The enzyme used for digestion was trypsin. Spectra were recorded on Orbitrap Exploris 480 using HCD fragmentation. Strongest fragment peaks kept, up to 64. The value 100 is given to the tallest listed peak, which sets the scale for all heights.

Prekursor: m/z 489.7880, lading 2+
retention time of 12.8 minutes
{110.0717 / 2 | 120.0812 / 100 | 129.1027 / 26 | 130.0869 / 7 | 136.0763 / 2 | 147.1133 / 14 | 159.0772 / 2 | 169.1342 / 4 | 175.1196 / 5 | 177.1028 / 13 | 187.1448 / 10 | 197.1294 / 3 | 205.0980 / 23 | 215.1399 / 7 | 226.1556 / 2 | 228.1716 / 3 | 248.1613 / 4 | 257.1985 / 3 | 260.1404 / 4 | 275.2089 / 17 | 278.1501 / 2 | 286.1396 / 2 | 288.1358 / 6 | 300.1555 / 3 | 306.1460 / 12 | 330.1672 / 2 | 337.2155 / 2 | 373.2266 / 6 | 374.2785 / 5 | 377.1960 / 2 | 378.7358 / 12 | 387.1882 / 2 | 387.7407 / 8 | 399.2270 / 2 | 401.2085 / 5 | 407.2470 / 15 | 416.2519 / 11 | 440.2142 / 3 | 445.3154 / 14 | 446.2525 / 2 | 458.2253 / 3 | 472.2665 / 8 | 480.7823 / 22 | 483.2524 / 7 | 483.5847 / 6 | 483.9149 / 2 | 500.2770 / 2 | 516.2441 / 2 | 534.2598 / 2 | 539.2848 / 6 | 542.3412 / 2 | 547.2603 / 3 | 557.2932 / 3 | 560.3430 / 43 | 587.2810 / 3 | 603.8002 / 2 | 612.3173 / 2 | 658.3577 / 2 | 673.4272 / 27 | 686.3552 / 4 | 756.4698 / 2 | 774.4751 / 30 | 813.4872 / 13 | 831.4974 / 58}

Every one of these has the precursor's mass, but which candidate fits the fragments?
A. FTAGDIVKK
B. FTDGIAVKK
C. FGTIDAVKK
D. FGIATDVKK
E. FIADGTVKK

C
Tally of matched b and y ions: 5 for A, 7 for B, 14 for C, 8 for D and 5 for E.

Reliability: 99%
What each peak is: {"147.11": "y1", "275.21": "y2", "374.28": "y3", "445.32": "y4", "560.34": "y5", "673.43": "y6", "337.22": "y6++", "774.48": "y7", "387.74": "y7++", "831.50": "y8", "416.25": "y8++", "205.10": "b2", "306.15": "b3", "534.26": "b5", "129.10": "y1-H2O", "130.09": "y1-NH3", "257.20": "y2-H2O", "756.47": "y7-H2O", "378.74": "y7-H2O++", "813.49": "y8-H2O", "407.25": "y8-H2O++", "288.14": "b3-H2O", "516.24": "b5-H2O", "587.28": "b6-H2O", "686.36": "b7-H2O", "177.10": "a2", "278.15": "a3", "480.78": "prec-H2O++", "159.08": "GT internal", "187.14": "TI-CO internal", "197.13": "TI-H2O internal", "215.14": "TI internal", "228.17": "VK internal", "286.14": "DAV internal", "300.16": "IDA internal", "330.17": "TID internal", "387.19": "GTID internal", "399.23": "IDAV internal", "120.08": "F immonium"}